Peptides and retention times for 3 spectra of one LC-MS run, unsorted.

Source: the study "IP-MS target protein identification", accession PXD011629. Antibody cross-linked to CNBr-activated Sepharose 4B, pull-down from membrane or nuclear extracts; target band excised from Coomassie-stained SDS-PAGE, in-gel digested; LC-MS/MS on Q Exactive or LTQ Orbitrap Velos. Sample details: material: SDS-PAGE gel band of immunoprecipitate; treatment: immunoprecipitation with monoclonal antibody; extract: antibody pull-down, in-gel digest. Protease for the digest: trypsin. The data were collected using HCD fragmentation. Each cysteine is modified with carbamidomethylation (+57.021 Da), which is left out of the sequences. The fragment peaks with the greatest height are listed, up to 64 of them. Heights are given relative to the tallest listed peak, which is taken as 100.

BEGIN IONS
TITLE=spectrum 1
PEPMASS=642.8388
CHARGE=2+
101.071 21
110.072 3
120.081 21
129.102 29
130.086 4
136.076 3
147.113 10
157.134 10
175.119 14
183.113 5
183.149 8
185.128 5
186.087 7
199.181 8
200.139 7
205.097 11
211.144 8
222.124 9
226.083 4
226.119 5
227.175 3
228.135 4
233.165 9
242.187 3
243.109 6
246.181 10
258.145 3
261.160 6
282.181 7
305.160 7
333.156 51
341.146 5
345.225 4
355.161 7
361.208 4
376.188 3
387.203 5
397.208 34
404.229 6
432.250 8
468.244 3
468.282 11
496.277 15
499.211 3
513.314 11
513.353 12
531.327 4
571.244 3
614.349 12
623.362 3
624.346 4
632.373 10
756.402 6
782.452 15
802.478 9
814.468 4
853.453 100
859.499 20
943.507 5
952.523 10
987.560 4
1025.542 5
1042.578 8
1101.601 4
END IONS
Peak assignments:
- imm. Q, 101.07
- imm. F, 120.08
- y1, 175.12
- b2, 205.10
- int. PAG, 226.12
- a3, 305.16
- b3, 333.16
- int. PDQ, 341.15
- y3, 345.23
- y5, 513.31
- y6-NH3, 624.35
- y7, 756.40
- y8, 853.45
- y9, 952.52
Peptide matches:
#1 FGQVPDQPAGLR (prob. 99%)
Probable second peptide in the scan: KLVESLPQEIK/2 at m/z 642.38, with y1 147.11, b2 242.19, y5 614.35, y7 814.47, y8 943.51, y9 1042.58
Eluted at 38.7 min

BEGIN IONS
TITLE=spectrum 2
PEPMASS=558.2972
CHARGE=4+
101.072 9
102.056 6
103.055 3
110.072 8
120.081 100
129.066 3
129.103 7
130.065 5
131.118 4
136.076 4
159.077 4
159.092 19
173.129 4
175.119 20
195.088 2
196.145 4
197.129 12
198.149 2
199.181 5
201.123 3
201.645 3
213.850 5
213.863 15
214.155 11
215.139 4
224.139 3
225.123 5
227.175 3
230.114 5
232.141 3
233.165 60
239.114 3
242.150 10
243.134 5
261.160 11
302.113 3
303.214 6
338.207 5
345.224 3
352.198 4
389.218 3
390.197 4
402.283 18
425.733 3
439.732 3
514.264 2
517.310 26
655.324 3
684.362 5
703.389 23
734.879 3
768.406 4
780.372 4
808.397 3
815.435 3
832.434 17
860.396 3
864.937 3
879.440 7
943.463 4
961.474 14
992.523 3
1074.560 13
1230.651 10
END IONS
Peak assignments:
- imm. Q, 101.07
- imm. E, 102.06
- imm. H, 110.07
- imm. F, 120.08
- imm. W, 159.09
- y1, 175.12
- int. HG, 195.09
- int. LL-CO, 199.18
- y3²⁺, 201.65
- int. LQ-CO, 214.16
- int. LE-CO, 215.14
- int. LE-H2O, 225.12
- int. LL, 227.18
- a2, 233.17
- int. TH, 239.11
- int. LQ, 242.15
- int. LE, 243.13
- b2, 261.16
- int. WD, 302.11
- y2, 303.21
- y5²⁺, 352.20
- b3, 389.22
- y3, 402.28
- y4, 517.31
- y11²⁺, 684.36
- y5, 703.39
- y12²⁺, 734.88
- y13²⁺, 808.40
- y6, 832.43
- y14²⁺, 864.94
- y7-H2O, 943.46
- y7, 961.47
- y8, 1074.56
- y10, 1230.65
Peptide matches:
#1 FLQLLM(+15.99)THGVLEEWDVKR (prob. 99%)
Eluted at 53.7 min

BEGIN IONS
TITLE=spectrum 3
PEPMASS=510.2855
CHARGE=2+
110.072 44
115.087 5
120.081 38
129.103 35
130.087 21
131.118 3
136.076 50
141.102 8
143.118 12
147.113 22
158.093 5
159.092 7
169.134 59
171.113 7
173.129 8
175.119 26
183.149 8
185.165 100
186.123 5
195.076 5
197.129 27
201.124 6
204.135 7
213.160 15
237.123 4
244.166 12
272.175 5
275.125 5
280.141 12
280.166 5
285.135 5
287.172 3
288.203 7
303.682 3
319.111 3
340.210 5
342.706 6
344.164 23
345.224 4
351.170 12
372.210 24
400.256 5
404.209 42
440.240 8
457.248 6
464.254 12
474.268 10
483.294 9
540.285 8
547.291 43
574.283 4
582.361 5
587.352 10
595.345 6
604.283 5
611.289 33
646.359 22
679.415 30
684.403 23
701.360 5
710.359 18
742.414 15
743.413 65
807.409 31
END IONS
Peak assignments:
- y1-H2O, 129.10
- y1-NH3, 130.09
- y1, 147.11
- a2, 185.17
- y2-H2O, 186.12
- y2, 204.14
- b2, 213.16
- y3-CH4SO, 287.17
- int. PVM(+15.99), 344.16
- y3, 351.17
- y7-CH4SO²⁺, 372.21
- y4-CH4SO, 400.26
- y7²⁺, 404.21
- int. IPVM(+15.99), 457.25
- y4, 464.25
- y5-CH4SO, 547.29
- int. PVM(+15.99)LM(+15.99), 604.28
- y5, 611.29
- y6-CH4SO, 646.36
- y6, 710.36
- y7-CH4SO, 743.41
- y7, 807.41
Peptide matches:
#1 VIPVM(+15.99)LM(+15.99)GK (prob. 99%)
Probable second peptide in the scan: GDYPLEAVR/2 at m/z 510.26, with y1 175.12, y3 345.22, y4 474.27, y5 587.35, y6 684.40
Eluted at 39.1 min